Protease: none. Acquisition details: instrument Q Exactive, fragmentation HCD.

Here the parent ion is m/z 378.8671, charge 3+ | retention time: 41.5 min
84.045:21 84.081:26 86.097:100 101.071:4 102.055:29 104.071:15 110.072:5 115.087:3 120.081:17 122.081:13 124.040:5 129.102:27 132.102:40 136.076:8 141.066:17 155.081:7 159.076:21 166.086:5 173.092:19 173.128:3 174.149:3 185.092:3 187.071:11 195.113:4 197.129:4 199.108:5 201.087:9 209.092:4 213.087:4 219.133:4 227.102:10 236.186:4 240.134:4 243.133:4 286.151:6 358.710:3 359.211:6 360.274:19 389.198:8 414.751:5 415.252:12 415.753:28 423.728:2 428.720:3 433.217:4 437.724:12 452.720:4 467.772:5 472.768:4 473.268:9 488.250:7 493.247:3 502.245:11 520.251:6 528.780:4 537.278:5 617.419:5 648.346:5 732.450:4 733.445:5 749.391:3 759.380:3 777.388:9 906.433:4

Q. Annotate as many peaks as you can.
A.
ion	m/z
y1 +L	132.102
b2 +RE	286.151
b3 +F	433.217
b4 +S	520.251
b5 +K	648.346
b6 +E	777.388
b6^2	389.198
b7^2 +P	437.724
b8^2 +E	502.245
y2-H2O	243.133
b6-H2O	759.380
b7-H2O^2	428.720
a6	749.391
imm. E-H2O	84.045
imm. K-NH3	84.081
imm. L/I	86.097
imm. E	102.055
imm. F	120.081

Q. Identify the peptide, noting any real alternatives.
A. REFSKEPEL
Assignment confidence: 0.90

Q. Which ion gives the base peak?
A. m/z 86.097 represents imm. L/I, namely the immonium ion of leucine or isoleucine.